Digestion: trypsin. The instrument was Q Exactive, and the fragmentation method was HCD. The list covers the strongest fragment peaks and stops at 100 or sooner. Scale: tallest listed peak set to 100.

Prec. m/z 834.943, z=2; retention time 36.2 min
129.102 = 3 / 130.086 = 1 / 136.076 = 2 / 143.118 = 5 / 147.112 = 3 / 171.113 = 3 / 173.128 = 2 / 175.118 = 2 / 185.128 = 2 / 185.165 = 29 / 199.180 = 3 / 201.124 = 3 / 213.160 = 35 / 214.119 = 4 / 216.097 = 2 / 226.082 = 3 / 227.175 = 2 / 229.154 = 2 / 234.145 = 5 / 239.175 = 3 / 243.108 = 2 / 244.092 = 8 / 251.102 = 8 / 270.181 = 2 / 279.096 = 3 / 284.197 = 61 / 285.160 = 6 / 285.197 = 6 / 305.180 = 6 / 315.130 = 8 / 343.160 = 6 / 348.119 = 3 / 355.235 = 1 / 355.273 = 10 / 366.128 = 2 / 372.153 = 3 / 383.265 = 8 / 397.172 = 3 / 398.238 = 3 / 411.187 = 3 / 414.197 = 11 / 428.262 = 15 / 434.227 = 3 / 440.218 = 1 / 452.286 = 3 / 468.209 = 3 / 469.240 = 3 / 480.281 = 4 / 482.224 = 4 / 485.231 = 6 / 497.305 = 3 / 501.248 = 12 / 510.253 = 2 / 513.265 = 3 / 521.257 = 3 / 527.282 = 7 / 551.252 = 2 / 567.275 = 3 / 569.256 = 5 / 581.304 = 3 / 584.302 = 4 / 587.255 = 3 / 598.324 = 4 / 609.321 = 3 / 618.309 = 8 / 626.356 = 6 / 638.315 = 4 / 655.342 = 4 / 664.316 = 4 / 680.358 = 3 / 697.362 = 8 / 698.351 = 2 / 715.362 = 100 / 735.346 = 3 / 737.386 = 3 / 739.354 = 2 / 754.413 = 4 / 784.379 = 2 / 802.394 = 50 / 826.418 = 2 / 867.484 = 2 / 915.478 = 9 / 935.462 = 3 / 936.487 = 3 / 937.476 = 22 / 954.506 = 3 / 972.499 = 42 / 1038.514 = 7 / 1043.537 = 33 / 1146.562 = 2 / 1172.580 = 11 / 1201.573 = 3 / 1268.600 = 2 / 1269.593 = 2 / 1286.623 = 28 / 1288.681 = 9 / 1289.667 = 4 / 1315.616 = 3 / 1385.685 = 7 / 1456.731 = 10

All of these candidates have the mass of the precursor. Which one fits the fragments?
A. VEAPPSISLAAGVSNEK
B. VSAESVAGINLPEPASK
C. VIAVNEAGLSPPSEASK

VIAVNEAGLSPPSEASK, option C. Counting the matched b and y ions gives 2 for A, 3 for B and 21 for C.

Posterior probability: 99%
Peaks accounted for:
  129.102 y1-18
  130.086 y1-17
  143.118 int(AV-28)
  147.112 y1
  171.113 int(AV)
  173.128 int(LS-28)
  185.128 int(IA)
  185.165 a2
  201.124 int(LS)
  213.160 b2
  214.119 int(VN)
  216.097 int(NE-28)
  226.082 int(NE-18)
  234.145 y2
  244.092 int(NE)
  284.197 b3
  305.180 y3
  315.130 int(NEA)
  343.160 int(VNE)
  355.273 a4
  372.153 int(NEAG)
  383.265 b4
  398.238 int(IAVN)
  411.187 int(PPSE)
  414.197 int(AVNE)
  434.227 y4
  480.281 b5-17
  482.224 int(PPSEA)
  497.305 b5
  513.265 y11-18^2
  521.257 y5
  569.256 int(PPSEAS)
  609.321 b6-17
  618.309 y6
  626.356 b6
  680.358 b7-17
  715.362 y7
  737.386 b8-17
  754.413 b8
  784.379 y8-18
  802.394 y8
  915.478 y9
  972.499 y10
  1043.537 y11
  1172.580 y12
  1268.600 y13-18
  1269.593 y13-17
  1286.623 y13
  1385.685 y14
  1456.731 y15